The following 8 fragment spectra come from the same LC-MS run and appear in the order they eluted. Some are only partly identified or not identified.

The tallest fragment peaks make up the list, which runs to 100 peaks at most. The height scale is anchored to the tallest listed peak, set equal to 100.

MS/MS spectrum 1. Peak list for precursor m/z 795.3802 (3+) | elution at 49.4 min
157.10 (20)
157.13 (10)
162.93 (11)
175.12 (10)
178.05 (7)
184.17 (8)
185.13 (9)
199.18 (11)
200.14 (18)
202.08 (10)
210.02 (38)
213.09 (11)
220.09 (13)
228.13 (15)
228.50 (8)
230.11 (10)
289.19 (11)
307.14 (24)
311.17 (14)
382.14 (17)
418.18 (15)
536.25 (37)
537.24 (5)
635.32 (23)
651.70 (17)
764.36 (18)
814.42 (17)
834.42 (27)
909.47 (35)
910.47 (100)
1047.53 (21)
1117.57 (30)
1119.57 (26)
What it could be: not identified

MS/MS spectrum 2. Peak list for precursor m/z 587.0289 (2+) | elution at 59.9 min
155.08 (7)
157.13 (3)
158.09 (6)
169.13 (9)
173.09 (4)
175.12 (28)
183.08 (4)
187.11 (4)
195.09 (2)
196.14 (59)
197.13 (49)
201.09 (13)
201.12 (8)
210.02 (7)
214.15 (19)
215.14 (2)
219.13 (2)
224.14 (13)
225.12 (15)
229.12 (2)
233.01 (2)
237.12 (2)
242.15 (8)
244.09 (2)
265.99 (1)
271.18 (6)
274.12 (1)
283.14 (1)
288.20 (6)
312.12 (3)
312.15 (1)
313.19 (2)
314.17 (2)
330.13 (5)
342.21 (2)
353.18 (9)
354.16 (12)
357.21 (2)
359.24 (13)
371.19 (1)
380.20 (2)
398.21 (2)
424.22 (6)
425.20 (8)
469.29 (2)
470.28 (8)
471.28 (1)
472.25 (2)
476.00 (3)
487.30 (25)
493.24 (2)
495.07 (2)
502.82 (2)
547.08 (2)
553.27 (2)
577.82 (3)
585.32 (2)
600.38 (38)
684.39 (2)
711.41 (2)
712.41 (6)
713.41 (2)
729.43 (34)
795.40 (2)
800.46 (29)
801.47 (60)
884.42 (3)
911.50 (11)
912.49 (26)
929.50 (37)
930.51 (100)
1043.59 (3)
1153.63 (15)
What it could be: no reliable match
A peptide near this m/z would explain some peaks: QIEAEIQALR/2 at m/z 585.83, with y1 175.12, b2 242.15, y2 288.20, y3 359.24, b3 371.19, y4 487.30, y5 600.38, y6 729.43, y7 800.46, y8 929.50

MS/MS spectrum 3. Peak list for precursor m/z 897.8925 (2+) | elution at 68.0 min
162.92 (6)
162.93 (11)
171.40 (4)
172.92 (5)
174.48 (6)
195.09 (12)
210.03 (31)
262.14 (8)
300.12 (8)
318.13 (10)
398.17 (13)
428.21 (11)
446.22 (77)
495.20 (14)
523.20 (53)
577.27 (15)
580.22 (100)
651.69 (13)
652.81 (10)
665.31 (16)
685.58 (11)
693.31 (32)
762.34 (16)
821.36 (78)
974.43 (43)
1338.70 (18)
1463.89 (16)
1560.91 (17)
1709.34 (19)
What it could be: unassigned

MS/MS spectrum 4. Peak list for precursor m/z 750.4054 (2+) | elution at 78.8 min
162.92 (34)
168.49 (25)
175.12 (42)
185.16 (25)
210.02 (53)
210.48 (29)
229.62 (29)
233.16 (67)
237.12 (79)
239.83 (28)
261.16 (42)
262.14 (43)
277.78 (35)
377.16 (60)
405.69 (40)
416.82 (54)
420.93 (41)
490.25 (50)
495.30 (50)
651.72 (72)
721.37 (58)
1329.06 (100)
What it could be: unassigned

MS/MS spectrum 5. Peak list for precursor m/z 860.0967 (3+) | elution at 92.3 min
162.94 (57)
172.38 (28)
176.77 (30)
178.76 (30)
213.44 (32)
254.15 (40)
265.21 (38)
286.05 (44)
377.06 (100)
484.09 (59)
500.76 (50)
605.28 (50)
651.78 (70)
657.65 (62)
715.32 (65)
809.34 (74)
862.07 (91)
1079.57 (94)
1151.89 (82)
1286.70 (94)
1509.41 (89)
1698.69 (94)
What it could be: no peptide assigned

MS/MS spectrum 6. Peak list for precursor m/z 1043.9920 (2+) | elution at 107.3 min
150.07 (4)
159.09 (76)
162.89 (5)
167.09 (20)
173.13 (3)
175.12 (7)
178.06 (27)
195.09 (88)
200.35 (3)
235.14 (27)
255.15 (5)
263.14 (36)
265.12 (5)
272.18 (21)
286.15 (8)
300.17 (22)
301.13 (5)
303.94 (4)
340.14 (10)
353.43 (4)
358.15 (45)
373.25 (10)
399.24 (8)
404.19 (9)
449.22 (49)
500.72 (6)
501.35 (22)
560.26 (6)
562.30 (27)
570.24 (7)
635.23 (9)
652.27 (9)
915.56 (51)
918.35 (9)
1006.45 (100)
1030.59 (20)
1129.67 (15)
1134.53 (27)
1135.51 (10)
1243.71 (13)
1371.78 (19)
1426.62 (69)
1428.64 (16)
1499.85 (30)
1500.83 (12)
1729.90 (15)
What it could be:
1. YVWLVYEQPGSISC[+57.0215]TER - 90%
Fragment annotation:
ion	m/z
y1	175.12
y5	652.27
y9	1006.45
y10	1134.53
y12	1426.62
b2	263.14
b3	449.22
b4	562.30
y2-H2O	286.15
a2	235.14
internal-WL-CO	272.18
internal-WL	300.17
internal-VWL	399.24
immonium W	159.09
Likely interfering peptide: GHYTEGAELVDSVLDVVRK/2 at m/z 1044.04, with b2 195.09, b3 358.15, y4 501.35, y8 915.56, y9 1030.59, y12 1371.78, y14 1499.85

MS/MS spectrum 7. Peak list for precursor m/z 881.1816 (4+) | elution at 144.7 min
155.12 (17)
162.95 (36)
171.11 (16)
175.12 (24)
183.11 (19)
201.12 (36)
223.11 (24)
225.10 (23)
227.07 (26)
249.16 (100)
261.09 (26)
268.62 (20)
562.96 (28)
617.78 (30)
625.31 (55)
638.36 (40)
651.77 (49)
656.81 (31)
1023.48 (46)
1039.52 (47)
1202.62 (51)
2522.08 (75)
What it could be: no peptide assigned

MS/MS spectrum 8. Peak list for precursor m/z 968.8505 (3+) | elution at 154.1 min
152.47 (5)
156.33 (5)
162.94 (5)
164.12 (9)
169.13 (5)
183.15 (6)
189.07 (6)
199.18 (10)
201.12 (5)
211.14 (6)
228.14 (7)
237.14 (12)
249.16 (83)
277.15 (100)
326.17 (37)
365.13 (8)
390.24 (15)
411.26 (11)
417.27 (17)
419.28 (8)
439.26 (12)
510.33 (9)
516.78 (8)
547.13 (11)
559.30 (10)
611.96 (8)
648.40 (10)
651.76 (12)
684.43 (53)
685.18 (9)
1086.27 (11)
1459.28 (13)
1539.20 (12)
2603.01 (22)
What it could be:
1. YLLLC[+57.0215]GFGGILSC[+57.0215]GTTHTAVVPLDLVK - 60%
Fragment annotation:
ion	m/z
y6	684.43
b2	277.15
b3	390.24
a2	249.16
internal-PL-CO	183.15
internal-LS	201.12
internal-PL	211.14
internal-GGI	228.14
internal-PLD	326.17
internal-C[+57.0215]GF	365.13
internal-PLDL	439.26

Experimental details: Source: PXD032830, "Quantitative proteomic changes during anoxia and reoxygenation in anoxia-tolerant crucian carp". Sample conditions: organism: Carassius carassius. Cleavage enzyme: trypsin. The instrument used was Q Exactive.